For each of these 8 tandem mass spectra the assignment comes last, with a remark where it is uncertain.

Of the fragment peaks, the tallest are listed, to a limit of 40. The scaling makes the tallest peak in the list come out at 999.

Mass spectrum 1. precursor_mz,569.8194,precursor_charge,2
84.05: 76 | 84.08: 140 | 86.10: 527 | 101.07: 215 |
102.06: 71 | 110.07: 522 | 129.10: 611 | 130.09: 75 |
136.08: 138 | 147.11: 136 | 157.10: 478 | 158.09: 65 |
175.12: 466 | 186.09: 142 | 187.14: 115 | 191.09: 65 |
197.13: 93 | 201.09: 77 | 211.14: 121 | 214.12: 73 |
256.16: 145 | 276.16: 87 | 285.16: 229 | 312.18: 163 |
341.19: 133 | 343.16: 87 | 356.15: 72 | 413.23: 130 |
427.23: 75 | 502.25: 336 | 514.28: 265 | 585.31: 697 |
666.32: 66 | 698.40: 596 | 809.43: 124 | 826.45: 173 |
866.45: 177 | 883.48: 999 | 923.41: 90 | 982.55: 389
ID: GVVGQLATTHR, 99%
Mass error: -1.1 ppm
Matched peaks: imm Q-NH3 84.05, imm L/I 86.10, imm Q 101.07, imm H 110.07, a2 129.10, b2 157.10, y1-NH3 158.09, y1 175.12, internal GQ 186.09, b3 256.16, internal VGQ 285.16, y2 312.18, y6-NH3^2 341.19, y3 413.23, y4 514.28, y5 585.31, y6 698.40, y7-NH3 809.43, y7 826.45, y8-NH3 866.45, y8 883.48, y9 982.55

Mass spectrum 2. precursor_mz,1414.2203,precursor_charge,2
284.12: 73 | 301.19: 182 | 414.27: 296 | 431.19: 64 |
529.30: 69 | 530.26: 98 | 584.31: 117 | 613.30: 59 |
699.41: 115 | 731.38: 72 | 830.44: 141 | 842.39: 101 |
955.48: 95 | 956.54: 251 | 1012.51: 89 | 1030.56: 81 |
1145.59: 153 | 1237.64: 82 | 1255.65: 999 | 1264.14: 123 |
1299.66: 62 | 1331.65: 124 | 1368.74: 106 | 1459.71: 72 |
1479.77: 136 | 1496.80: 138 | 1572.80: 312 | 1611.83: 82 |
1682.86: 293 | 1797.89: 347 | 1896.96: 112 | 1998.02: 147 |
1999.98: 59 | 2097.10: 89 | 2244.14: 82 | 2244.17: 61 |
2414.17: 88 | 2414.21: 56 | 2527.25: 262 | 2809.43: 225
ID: TKAPADFVTVDADQIPSDKEGLDIGPK, 99%
Mass error: -0.9 ppm
Matched peaks: internal PAD 284.12, b3 301.19, y4 414.27, internal PADF 431.19, y5 529.30, internal PADFV 530.26, b6 584.31, y7 699.41, b7 731.38, b8 830.44, y9 956.54, b10 1030.56, b11 1145.59, y12-H2O 1237.64, y12 1255.65, b24^2 1264.14, y25^2 1299.66, b13 1331.65, y13 1368.74, b14 1459.71, y14-NH3 1479.77, y14 1496.80, b15 1572.80, y15 1611.83, y16 1682.86, y17 1797.89, y18 1896.96, y19 1998.02, y20 2097.10, y21 2244.14, b23 2414.17, b24 2527.25

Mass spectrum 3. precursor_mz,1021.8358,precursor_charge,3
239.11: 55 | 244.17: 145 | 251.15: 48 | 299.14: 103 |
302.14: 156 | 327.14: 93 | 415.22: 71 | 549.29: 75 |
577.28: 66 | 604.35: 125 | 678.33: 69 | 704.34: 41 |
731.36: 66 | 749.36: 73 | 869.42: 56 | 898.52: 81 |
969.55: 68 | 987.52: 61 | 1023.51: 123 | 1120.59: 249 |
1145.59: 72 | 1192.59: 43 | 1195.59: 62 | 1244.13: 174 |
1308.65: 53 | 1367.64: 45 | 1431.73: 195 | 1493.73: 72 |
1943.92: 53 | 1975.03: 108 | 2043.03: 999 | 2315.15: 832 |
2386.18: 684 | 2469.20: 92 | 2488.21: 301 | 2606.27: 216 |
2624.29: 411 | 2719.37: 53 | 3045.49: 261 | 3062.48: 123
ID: YYLHTAPEDLTGRDPVDVFGAALSHYR, 90%
Mass error: -1.0 ppm
Matched peaks: internal HT 239.11, internal LH 251.15, a2 299.14, b2 327.14, a4 549.29, b4 577.28, b5 678.33, b6-H2O 731.36, b6 749.36, y18^2 987.52, y10 1120.59, y23^2 1244.13, y13 1431.73, b17 1943.92, y21 2315.15, y22 2386.18, y23-H2O 2469.20, y24-H2O 2606.27, y24 2624.29, y25-H2O 2719.37

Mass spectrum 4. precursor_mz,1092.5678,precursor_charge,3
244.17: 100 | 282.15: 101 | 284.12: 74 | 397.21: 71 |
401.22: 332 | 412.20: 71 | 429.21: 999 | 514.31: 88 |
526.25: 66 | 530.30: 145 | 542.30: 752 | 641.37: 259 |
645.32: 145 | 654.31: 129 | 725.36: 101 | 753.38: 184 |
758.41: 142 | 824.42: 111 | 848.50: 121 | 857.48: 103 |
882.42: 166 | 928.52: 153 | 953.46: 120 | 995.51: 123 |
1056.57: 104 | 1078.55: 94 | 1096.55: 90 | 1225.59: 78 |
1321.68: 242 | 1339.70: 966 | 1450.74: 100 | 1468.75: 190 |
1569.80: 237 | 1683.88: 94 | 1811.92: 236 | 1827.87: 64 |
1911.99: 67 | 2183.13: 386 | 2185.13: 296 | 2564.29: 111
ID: (-17.03)-QVAFLVAPEGIEQVELTEPWQAVIDAGGTPK, 99%
Mass error: +1.7 ppm
Matched peaks: y2 244.17, b3 282.15, internal VAPE 397.21, a4 401.22, internal PWQ 412.20, b4 429.21, a5 514.31, internal PEGIE 526.25, y6 530.30, b5 542.30, b6 641.37, y7 645.32, internal PEGIEQ 654.31, y8 758.41, y9 857.48, y10 928.52, y11 1056.57, y13-H2O 1321.68, y13 1339.70, y14-H2O 1450.74, y14 1468.75, y15 1569.80, y17 1811.92, y24 2564.29

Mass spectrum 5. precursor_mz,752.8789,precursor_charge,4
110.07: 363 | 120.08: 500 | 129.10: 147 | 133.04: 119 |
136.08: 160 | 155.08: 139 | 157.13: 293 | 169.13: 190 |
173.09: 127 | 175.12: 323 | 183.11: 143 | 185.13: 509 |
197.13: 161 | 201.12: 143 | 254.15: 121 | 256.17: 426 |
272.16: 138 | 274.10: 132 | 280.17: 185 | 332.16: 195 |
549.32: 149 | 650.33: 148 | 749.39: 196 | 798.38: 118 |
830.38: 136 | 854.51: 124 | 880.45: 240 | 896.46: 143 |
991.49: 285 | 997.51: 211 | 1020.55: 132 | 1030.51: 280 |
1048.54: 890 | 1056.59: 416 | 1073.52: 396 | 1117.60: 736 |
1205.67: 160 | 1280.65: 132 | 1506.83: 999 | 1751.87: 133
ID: RGSGSAQATQEALSALEAHIATHGDGFLRG, 60%
Matched peaks: imm H 110.07, imm F 120.08, y5 549.32, b9-H2O 798.38, y10 1030.51, y12 1280.65, y17 1751.87

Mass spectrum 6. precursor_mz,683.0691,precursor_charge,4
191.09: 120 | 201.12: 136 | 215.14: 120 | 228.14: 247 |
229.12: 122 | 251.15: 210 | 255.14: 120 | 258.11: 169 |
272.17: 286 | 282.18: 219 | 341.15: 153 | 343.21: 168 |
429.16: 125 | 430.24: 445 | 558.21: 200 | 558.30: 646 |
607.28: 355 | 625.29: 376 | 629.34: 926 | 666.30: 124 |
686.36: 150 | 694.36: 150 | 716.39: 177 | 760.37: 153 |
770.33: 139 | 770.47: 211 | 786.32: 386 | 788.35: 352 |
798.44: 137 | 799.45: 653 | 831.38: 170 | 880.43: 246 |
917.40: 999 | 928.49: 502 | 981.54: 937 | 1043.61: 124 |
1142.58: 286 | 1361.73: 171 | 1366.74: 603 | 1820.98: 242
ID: HLETGSYEPTDDELDVEGLAQSAPR, 99%
Mass error: +0.3 ppm
Matched peaks: internal LD-CO 201.12, internal LD 229.12, b2 251.15, y2-NH3 255.14, y2 272.17, y3 343.21, internal PTDD 429.16, y4 430.24, y5 558.30, b6-H2O 607.28, b6 625.29, y6 629.34, b7 788.35, y8 799.45, b8 917.40, y9 928.49, y11 1142.58

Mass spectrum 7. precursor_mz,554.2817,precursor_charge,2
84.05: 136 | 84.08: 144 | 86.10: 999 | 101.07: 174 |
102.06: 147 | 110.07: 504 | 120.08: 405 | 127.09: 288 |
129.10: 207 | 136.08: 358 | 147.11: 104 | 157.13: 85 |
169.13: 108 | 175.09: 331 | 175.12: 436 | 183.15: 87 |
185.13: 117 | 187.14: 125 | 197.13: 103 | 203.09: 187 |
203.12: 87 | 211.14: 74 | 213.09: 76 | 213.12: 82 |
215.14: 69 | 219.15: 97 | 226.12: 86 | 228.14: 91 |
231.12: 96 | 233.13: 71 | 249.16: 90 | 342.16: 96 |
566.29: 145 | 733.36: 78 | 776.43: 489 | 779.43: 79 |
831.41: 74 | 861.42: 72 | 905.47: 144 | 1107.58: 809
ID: AMEPLYVER, 90%
Mass error: +5.2 ppm
Matched peaks: imm E-H2O 84.05, imm L/I 86.10, imm E 102.06, imm Y 136.08, a2 175.09, y1 175.12, b2 203.09, y4 566.29, y6 776.43, y7 905.47

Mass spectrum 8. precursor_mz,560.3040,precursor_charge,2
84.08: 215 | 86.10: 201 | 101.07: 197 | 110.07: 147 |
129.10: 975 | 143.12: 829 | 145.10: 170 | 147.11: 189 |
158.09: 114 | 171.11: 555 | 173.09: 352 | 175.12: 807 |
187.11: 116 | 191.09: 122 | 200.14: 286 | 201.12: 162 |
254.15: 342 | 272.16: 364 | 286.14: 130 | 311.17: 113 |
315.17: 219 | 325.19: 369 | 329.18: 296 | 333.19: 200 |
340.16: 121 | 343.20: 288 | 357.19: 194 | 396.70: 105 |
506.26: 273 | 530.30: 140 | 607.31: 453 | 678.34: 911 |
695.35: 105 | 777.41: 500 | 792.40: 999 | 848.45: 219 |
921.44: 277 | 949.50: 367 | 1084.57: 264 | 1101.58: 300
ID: AVTAVATGSNTK, 99%
Mass error: +0.3 ppm
Matched peaks: imm K-NH3 84.08, y1-H2O 129.10, a2 143.12, internal TA-CO 145.10, y1 147.11, b2 171.11, internal TA 173.09, internal VT 201.12, b3-H2O 254.15, b3 272.16, b4-H2O 325.19, internal VATG 329.18, b4 343.20, y5 506.26, y6 607.31, y7 678.34, y8 777.41, y9 848.45, y10 949.50

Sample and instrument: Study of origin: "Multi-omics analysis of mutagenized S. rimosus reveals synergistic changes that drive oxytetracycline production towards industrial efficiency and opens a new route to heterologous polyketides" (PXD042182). Organism: Streptomyces rimosus subsp. rimosus. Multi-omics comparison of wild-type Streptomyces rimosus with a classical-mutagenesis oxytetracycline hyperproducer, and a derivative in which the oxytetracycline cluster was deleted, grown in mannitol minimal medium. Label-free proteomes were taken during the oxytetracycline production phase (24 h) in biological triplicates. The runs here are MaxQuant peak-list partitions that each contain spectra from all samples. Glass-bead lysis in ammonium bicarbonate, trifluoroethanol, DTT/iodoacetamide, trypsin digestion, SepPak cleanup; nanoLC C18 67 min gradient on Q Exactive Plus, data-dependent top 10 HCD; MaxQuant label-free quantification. The proteins had been digested by trypsin. The software merged each recognised isotope cluster into one peak at charge 1.